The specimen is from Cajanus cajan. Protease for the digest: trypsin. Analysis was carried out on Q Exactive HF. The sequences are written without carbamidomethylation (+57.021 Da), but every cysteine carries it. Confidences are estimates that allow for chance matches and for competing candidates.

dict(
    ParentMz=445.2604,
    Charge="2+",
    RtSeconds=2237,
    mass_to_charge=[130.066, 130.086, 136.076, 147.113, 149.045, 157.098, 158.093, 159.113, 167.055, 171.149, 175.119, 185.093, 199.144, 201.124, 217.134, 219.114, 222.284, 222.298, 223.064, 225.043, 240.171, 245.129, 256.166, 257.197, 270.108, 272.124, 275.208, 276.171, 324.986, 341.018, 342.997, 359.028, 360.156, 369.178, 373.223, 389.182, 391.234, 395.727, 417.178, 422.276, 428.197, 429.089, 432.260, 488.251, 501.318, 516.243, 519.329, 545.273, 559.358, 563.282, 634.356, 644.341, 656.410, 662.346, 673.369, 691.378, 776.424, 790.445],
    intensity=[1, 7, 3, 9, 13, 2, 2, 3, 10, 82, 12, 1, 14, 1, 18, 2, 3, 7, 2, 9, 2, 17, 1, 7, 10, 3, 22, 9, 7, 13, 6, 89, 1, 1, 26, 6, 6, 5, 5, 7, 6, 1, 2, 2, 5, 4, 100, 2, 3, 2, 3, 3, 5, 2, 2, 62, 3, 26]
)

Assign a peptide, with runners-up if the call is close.
VVGDPFKK - very high, 99%

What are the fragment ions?
y4: 519.329
a2: 171.149
y6: 691.378
y7: 790.445
int. PFK: 373.223
y2: 275.208
int. PF-CO: 217.134
int. PF: 245.129
b2: 199.144
int. GDP: 270.108
y1: 147.113
int. FK: 276.171
y3: 422.276
y1-NH3: 130.086
y2-H2O: 257.197
int. GDPF: 417.178
y7++: 395.727
y4-H2O: 501.318
y5: 634.356
int. VGD: 272.124
int. DPFK: 488.251
int. VG: 157.098
y6-H2O: 673.369
b3: 256.166
int. DPF: 360.156
int. VGDP: 369.178

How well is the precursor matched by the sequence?
Error in ppm: -0.7 (calculated m/z 445.2607).

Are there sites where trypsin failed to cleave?
1, located after K7.

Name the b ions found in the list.
b2 and b3.

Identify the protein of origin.
aldehyde dehydrogenase (NAD(+)) (KK1_002531, A0A151SN82), residues 367 to 374; number of other genes with the same peptide: 2.